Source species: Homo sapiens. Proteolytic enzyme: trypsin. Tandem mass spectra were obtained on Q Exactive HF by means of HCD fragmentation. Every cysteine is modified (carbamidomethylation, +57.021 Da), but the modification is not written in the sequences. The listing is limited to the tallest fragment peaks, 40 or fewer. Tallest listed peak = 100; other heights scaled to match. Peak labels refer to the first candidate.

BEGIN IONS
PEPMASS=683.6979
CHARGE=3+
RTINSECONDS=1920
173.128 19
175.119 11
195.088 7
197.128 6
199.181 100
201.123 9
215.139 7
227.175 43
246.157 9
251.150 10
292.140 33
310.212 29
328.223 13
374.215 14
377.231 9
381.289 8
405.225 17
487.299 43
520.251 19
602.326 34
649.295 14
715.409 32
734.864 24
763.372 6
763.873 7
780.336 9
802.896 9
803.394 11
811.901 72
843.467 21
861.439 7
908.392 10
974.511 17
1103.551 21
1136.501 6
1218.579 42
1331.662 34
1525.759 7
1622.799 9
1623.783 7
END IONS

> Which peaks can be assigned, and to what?
199.181 = a2; 811.901 = y14 2+; 487.299 = y4; 227.175 = b2; 1218.579 = y10; 602.326 = y5; 1331.662 = y11; 292.140 = int. PGH; 715.409 = y6; 310.212 = b3-H2O; 734.864 = y12 2+; 1103.551 = y9; 843.467 = y7; 173.128 = int. TV-CO; 520.251 = int. PGHLD; 974.511 = y8; 405.225 = int. PGHL; 374.215 = y3; 649.295 = int. PGHLDE; 328.223 = b3; 175.119 = y1; 803.394 = y14-NH3 2+; 251.150 = int. HL; 1622.799 = y14; 802.896 = y14-H2O 2+; 201.123 = int. TV; 246.157 = y2; 215.139 = int. LT; 763.873 = y13 2+ iso1; 861.439 = y15 2+; 195.088 = int. GH; 763.372 = y13 2+; 197.128 = int. VP

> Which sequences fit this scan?
ILTVPGHLDEMQLDIQAR
How sure: 99%

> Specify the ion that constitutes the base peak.
mz=199.181; ion=a2; description=the first 2 residues (IL), charge 1+, minus CO

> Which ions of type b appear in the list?
b2 and b3.